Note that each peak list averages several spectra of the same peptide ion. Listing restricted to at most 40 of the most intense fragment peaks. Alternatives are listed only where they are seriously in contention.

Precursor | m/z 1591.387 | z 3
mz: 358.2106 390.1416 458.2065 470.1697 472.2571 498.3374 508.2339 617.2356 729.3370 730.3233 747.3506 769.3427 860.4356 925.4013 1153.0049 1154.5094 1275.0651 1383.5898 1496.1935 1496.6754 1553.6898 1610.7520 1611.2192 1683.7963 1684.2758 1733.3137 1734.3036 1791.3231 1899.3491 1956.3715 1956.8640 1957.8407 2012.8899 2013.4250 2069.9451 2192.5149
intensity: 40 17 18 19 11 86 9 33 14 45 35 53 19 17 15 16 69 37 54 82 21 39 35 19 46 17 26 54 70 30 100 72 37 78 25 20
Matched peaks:
769.3427	y7+
1153.0049	y22++
1383.5898	y27++
1496.6754	y29++
1610.7520	y31++
1684.2758	y32++
1791.3231	y34++
1899.3491	y36++
1956.8640	y37++
2013.4250	y38++
2069.9451	y39++
390.1416	b4+
747.3506	b7+
860.4356	b8+
470.1697	b5-NH3+
617.2356	b6-NH3+
729.3370	b7-H2O+
730.3233	b7-NH3+
358.2106	PFL internal
458.2065	RGDE internal
472.2571	NPFL internal
Candidates:
1) SGMNPFLLDSEDVFIDLLTDSGTGAVTQSMQ(deam)AAMMRGDEAYSGSR, 45%
2) SGMNPFLLDSEDVFIDLLTDSGTGAVTQ(deam)SMQAAMMRGDEAYSGSR, 45%
The doubt is over which residue is modified.
Organism: Escherichia coli

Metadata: This sample is of Escherichia coli origin. The peptide ions were fragmented by HCD.